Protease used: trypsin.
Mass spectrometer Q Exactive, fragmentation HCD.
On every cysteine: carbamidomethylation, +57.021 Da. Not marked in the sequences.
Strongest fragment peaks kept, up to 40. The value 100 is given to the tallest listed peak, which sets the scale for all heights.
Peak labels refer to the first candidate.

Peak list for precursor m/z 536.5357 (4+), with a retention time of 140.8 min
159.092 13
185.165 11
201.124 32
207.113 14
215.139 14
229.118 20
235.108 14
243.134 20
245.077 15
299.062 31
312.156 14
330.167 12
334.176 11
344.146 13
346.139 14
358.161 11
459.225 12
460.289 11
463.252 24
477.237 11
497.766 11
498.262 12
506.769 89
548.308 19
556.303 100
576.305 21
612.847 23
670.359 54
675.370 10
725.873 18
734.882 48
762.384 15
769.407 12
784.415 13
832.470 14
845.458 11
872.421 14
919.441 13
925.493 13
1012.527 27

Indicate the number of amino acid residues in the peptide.
Its length is 19 residues.

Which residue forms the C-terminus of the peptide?
Lysine (K)

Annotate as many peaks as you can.
y6+ (769.407) | y8+ +GV (925.493) | y8++ (463.252) | y9+ +S (1012.527) | y9++ (506.769) | y10++ +V (556.303) | y11++ +I (612.847) | y12++ +D (670.359) | y13++ +E (734.882) | y14++ +V (784.415) | b2+ +IE (243.134) | b3+ +S (330.167) | b4+ +F (477.237) | b5+ +V (576.305) | b6+ +V (675.370) | b8+ +ED (919.441) | y9-H2O++ (497.766) | y13-H2O++ (725.873) | b3-H2O+ (312.156) | b4-H2O+ (459.225) | a2+ (215.139) | a5+ (548.308) | internal VE-CO (201.124) | internal SF-CO (207.113) | internal VE (229.118) | internal SF (235.108) | internal ED (245.077) | internal SFV (334.176) | internal VED (344.146) | internal EDI (358.161)

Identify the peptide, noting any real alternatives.
1) IESFVVEDIVSGVQNRHSK: firm

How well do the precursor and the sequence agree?
m/z calculated: 536.5340. Resulting error: +3.2 ppm.